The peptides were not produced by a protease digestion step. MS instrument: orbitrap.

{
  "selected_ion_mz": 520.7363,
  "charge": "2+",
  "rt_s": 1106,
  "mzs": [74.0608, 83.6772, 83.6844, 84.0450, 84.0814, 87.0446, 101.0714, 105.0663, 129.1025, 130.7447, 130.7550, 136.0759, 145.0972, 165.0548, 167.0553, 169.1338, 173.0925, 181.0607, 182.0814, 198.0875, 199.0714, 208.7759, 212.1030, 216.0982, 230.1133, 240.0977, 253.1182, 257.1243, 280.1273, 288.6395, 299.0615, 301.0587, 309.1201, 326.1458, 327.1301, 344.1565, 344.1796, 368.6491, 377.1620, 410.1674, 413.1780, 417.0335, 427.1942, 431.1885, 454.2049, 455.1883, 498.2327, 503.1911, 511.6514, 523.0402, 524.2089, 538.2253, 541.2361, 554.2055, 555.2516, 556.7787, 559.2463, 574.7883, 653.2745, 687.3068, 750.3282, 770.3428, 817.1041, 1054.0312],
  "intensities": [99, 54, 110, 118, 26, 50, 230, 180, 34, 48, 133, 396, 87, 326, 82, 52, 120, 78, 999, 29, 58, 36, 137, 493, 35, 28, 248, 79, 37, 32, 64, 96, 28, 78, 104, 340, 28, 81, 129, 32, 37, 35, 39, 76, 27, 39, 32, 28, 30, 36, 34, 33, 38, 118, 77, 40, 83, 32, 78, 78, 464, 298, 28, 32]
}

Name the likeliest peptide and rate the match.
SQQSQQTAY
Confidence: 0.99

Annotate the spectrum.
  74.06 imm T
  84.05 imm Q-17
  101.07 imm Q
  136.08 imm Y
  145.10 TA-28 internal
  173.09 TA internal
  182.08 y1
  198.09 b2-18
  199.07 b2-17
  212.10 QT-18 internal
  216.10 b2
  230.11 QT internal
  253.12 y2
  257.12 QQ internal
  326.15 b3-18
  327.13 b3-17
  344.16 b3
  413.18 b4-18
  431.19 b4
  541.24 b5-18
  559.25 b5
  687.31 b6
  770.34 b7-18

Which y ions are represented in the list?
y1 and y2.

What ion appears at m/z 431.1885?
m/z 431.1885 = b4; the first 4 residues (SQQS), charge 1+.

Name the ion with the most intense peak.
Peak at m/z 182.0814, assigned y1: the last residue (Y), charge 1+.

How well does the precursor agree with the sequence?
Referenced to the computed m/z of 520.7358, the error is +1.0 ppm.